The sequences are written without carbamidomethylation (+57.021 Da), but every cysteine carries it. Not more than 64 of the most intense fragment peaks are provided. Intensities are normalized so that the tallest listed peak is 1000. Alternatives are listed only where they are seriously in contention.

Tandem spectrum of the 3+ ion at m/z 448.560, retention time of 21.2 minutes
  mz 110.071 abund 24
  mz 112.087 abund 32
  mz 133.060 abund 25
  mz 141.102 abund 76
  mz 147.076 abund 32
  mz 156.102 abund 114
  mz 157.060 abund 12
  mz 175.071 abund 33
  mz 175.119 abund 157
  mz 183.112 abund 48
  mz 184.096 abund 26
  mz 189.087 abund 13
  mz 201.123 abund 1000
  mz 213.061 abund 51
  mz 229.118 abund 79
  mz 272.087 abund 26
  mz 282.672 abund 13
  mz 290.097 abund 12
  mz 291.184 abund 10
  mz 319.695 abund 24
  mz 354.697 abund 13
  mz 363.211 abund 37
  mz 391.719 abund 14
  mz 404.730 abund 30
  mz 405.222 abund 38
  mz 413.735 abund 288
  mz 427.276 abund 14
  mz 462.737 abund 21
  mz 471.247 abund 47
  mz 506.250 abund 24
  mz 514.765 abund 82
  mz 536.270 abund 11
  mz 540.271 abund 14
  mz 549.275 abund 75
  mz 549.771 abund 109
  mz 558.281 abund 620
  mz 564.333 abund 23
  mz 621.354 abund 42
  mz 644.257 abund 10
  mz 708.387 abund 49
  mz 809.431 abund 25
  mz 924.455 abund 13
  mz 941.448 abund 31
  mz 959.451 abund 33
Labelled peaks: 175.119 y1, 291.184 y4++, 319.695 y5++, 363.211 y6++, 413.735 y7++, 471.247 y8++, 514.765 y9++, 558.281 y10++, 229.118 b2, 427.276 y3-NH3, 564.333 y4-NH3, 282.672 y4-NH3++, 621.354 y5-NH3, 708.387 y6-NH3, 354.697 y6-NH3++, 809.431 y7-NH3, 404.730 y7-H2O++, 405.222 y7-NH3++, 924.455 y8-NH3, 462.737 y8-NH3++, 506.250 y9-NH3++, 549.275 y10-H2O++, 549.771 y10-NH3++, 201.123 a2, 147.076 int. SS-CO, 157.060 int. SS-H2O, 175.071 int. SS, 189.087 int. TS, 272.087 int. SSD-H2O, 290.097 int. SSD, 110.071 imm(H), 112.087 imm(R-NH3)
Proposed sequence: DISSDTSGHLRR - secure
Chemical formula: C53H90N20O21; Monoisotopic mass: 1342.6589 Da; Backbone bonds with an ion: 8 of 11; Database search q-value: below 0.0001; From protein: Annexin (DPMN_098065, A0A9D4R6A9); Location: 149-160; Stretches of unproven order: D1-I2, H9-R11

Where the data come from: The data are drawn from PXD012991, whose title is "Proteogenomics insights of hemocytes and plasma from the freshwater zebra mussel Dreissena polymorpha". The sample originates from Dreissena polymorpha. Cleaved with trypsin. Spectra were acquired on Q Exactive.